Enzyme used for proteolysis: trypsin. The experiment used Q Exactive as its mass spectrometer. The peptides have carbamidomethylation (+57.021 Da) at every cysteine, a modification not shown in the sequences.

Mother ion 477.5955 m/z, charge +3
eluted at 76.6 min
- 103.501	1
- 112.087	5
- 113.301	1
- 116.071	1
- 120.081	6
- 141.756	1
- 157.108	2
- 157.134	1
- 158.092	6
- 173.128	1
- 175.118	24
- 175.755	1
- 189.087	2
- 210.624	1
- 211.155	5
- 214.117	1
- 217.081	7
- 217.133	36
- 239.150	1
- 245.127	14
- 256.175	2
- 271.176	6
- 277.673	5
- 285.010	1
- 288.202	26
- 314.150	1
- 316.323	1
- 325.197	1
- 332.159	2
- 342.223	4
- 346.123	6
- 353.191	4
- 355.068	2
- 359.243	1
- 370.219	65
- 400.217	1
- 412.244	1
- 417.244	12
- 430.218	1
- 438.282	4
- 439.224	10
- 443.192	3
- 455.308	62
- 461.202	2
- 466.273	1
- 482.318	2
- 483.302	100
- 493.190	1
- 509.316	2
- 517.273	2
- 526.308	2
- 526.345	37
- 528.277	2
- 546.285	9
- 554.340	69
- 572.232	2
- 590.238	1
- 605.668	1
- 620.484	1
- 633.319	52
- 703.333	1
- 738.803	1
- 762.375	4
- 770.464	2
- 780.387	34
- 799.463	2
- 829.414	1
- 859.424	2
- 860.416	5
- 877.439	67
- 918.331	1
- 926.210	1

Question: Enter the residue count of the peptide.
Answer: Residue count: 12.

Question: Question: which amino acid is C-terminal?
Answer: The residue is arginine (R).

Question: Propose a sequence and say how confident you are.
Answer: RVNLAPFSEELR, high

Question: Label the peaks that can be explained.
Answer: [(175.118, "y1"), (288.202, "y2"), (417.244, "y3"), (546.285, "y4"), (633.319, "y5"), (780.387, "y6"), (877.439, "y7"), (439.224, "y7^2+"), (256.175, "b2"), (370.219, "b3"), (483.302, "b4"), (554.340, "b5"), (277.673, "b5^2+"), (157.108, "y1-H2O"), (158.092, "y1-NH3"), (271.176, "y2-NH3"), (400.217, "y3-NH3"), (528.277, "y4-H2O"), (762.375, "y6-H2O"), (859.424, "y7-H2O"), (860.416, "y7-NH3"), (430.218, "y7-H2O^2+"), (239.150, "b2-NH3"), (120.081, "b2-NH3^2+"), (353.191, "b3-NH3"), (466.273, "b4-NH3"), (342.223, "a3"), (455.308, "a4"), (526.345, "a5"), (189.087, "internal-SE-CO"), (214.117, "internal-VN"), (217.081, "internal-SE"), (217.133, "internal-PF-CO"), (245.127, "internal-PF"), (314.150, "internal-PFS-H2O"), (332.159, "internal-PFS"), (346.123, "internal-SEE"), (461.202, "internal-PFSE"), (493.190, "internal-FSEE"), (703.333, "internal-PFSEEL"), (112.087, "imm R-NH3")]

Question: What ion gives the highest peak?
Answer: That peak, m/z 483.302, is b4: the first 4 residues (RVNL), charge 1+.

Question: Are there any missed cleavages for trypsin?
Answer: n = 1; after R1.

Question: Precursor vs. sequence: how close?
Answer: With a calculated m/z of 477.5965, the error comes to -2.2 ppm.

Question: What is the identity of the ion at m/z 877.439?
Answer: For m/z 877.439, the assignment is y7: the last 7 residues (PFSEELR), charge 1+.